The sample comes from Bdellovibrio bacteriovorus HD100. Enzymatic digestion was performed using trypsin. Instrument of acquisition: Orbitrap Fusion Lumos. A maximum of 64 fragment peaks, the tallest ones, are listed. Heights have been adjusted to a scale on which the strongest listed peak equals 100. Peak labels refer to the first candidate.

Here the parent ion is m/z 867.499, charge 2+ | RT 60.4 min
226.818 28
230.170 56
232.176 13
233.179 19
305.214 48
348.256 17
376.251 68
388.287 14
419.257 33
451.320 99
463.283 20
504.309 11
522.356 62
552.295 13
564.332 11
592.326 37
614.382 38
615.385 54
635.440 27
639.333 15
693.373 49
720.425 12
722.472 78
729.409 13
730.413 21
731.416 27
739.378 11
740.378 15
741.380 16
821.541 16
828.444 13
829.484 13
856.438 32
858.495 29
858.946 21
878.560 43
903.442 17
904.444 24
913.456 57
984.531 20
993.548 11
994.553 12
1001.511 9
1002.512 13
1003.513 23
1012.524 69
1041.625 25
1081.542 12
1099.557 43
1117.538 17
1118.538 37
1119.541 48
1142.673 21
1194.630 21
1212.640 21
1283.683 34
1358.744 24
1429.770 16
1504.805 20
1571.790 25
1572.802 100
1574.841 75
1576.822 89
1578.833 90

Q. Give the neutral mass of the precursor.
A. 1732.983 Da, i.e. (m/z − 1.00728) × 2.

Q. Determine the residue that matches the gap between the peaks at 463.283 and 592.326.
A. A gap of 129.043 fits glutamate (E), residue mass 129.043.

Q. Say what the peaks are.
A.
y(1) +K(tmtpro) 451.320
y(2) +A 522.356
y(3) +L 635.440
y(4) +S 722.472
y(5) +V 821.541
y(6) +G 878.560
y(7) +Y 1041.625
y(8) +T 1142.673
y(10) +SE 1358.744
b(1) +(tmtpro)-A 376.251
b(2) +S 463.283
b(3) +E 592.326
b(4) +T 693.373
b(5) +Y 856.438
b(6) +G 913.456
b(7) +V 1012.524
b(8) +S 1099.557
b(9) +L 1212.640
b(10) +A 1283.683
b(8)-H2O 1081.542
b(9)-H2O 1194.630
a(1) 348.256
a(3) 564.332
a(5) 828.444
a(7) 984.531
p-H2O++ 858.495
cleaved tag 305.214

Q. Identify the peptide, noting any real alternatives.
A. (tmtpro)-ASETYGVSLAK(tmtpro)
ID confidence: 0.99
Other candidates: nothing close

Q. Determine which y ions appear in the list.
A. y1, y2, y3, y4, y5, y6, y7, y8 and y10.

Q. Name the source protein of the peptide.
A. Universal stress protein (Bd3193, Q6MIG5), residues 175 to 185.

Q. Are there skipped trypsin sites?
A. No site was missed.

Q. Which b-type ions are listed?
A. b1, b2, b3, b4, b5, b6, b7, b8, b9 and b10.